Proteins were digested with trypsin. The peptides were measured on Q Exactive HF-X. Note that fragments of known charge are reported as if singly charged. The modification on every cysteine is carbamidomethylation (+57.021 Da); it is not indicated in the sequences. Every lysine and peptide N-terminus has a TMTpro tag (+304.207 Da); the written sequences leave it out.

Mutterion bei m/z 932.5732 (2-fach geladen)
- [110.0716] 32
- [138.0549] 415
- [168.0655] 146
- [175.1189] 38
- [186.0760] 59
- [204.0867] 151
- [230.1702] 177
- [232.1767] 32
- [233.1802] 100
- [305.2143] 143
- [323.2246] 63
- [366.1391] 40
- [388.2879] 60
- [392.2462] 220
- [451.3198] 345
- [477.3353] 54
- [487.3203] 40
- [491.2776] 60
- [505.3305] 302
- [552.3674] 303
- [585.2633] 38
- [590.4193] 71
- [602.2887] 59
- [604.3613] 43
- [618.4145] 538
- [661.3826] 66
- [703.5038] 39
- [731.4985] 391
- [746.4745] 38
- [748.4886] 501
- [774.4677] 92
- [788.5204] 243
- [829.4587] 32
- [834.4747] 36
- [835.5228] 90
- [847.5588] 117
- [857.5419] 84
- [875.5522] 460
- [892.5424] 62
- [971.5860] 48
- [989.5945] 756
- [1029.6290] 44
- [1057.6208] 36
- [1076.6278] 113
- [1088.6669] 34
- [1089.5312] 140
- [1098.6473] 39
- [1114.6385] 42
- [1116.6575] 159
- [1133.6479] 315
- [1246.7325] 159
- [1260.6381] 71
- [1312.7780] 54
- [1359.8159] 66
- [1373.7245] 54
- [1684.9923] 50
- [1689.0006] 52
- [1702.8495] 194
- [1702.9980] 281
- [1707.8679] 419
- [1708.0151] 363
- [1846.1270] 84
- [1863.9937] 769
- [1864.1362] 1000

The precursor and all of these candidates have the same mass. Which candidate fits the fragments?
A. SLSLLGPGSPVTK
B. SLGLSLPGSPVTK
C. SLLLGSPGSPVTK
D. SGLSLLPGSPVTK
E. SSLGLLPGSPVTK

C, sequence SLLLGSPGSPVTK. Matching the b and y ions to the spectrum gives 13 for A, 13 for B, 19 for C, 11 for D and 11 for E.

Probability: 0.99
Peak annotations:
- 1864.1362: precursor
- 989.5945: y7
- 618.4145: b3
- 748.4886: y4
- 875.5522: b6
- 731.4985: b4
- 451.3198: y1
- 1133.6479: y9
- 552.3674: y2
- 505.3305: b2
- 788.5204: b5
- 392.2462: b1
- 1246.7325: y10
- 1116.6575: b9
- 305.2143: whole tag
- 847.5588: a6
- 1076.6278: y8
- 835.5228: y5
- 857.5419: b6-18
- 590.4193: a3
- 1359.8159: y11
- 892.5424: y6
- 1312.7780: b11
- 477.3353: a2
- 971.5860: y7-18
- 1029.6290: b8
- 487.3203: b2-18
- 703.5038: a4
- 1098.6473: b9-18
- 1088.6669: a9